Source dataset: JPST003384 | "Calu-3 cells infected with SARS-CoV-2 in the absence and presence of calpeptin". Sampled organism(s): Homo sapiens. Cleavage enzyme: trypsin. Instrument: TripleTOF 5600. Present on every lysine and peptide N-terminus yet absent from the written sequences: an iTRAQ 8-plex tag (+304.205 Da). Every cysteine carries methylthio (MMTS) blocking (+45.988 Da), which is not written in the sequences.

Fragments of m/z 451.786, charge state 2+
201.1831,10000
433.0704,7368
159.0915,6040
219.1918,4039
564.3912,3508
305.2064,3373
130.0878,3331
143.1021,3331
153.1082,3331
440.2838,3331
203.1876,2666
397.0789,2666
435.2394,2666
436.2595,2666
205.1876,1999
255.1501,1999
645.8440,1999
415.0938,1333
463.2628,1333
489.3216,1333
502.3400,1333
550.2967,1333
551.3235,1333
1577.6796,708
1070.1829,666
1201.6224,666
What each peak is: no ion series assigned
Leading candidate: unknown